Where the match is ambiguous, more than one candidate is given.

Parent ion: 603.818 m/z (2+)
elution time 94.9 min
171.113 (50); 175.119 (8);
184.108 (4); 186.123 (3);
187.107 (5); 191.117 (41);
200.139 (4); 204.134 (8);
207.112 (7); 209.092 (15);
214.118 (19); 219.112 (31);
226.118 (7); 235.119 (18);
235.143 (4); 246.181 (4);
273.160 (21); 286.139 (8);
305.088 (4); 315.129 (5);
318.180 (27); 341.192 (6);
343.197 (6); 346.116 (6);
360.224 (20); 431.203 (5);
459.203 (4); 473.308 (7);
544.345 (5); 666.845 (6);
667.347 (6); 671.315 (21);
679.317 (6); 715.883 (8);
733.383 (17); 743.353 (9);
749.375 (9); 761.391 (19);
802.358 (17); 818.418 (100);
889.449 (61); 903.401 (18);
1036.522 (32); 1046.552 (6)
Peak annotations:
y8: 818.418
y9: 889.449
b2: 171.113
internal AF-28: 191.117
y10: 1036.522
internal AF: 219.112
b3: 318.180
y3: 360.224
y7: 761.391
internal NV: 214.118
y4: 473.308
y3-17: 343.197
internal AGGC[+57.0215]: 346.116
y5: 544.345
internal C[+57.0215]ALN: 459.203
y2: 246.181
internal NV-28: 186.123
Sequences that fit:
1) VAFAGGC[+57.0215]ALNVK (very high)
Chemical formula: C53H87N15O15S
Calculated mass: 1205.6227 Da
Share of listed intensity explained: 64%
Backbone bonds with an ion: 8 of 11
Protein match: Probable carbamoyl transferase (PA5005, Q9HUG0)
Protein's organism: Pseudomonas aeruginosa
Precursor neutral mass: 1205.621 Da

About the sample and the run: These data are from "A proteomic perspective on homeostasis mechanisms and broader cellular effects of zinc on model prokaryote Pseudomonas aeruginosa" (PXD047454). Organism: Pseudomonas aeruginosa PAO1. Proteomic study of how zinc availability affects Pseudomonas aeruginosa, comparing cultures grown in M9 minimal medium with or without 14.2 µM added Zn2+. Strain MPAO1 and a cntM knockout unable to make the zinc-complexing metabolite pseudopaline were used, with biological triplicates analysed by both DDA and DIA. Proteolysis: trypsin. For these measurements the instrument was Q Exactive.